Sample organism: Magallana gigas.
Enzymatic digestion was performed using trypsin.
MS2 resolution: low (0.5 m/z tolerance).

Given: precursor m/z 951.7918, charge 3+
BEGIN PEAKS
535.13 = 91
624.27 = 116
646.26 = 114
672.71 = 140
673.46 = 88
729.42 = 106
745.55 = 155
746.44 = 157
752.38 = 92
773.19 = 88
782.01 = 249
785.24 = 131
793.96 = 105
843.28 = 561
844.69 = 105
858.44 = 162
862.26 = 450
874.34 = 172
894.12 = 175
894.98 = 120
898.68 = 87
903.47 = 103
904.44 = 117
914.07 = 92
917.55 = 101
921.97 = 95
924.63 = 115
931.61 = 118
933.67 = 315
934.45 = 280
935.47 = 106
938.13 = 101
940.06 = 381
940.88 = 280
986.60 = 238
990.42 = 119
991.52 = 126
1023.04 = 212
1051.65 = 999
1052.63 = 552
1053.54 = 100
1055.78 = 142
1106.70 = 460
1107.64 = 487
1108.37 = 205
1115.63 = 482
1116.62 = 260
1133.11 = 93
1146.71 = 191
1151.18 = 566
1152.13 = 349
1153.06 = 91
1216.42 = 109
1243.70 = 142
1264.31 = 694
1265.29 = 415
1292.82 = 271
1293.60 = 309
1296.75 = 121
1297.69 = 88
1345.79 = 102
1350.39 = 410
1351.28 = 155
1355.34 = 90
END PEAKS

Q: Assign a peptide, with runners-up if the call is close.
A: GPDGPEAQGEEAEEITQEKINELLEK (99%)

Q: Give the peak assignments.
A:
* 1051.65 = y18++
* 1264.31 = y22++
* 1151.18 = y20++
* 843.28 = y22+++
* 1115.63 = y9
* 862.26 = y23+++
* 1350.39 = y24++
* 1292.82 = y23++
* 1116.62 = y9 13C
* 986.60 = y8
* 1023.04 = y17++
* 894.12 = y15++
* 858.44 = y7 or y14++
* 746.44 = b15-H2O++
* 745.55 = y6
* 1243.70 = y10
* 624.27 = b7
* 729.42 = y12++
* 793.96 = y13++
* 752.38 = b8
* 535.13 = b6-H2O

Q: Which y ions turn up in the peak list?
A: y6, y8, y9, y10, y12, y13, y15, y17, y18, y20, y22, y23 and y24.

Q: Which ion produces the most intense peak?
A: The peak at m/z 1051.65 is the ion y18++, which here means the last 18 residues (GEEAEEITQEKINELLEK), charge 2+.

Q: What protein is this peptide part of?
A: Nicotinamide riboside kinase 1 (CGI_10020847, K1QMW5), residues 460 to 485 (shared; other genes: 1).

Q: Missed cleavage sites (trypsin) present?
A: Total missed: 1 (after K19).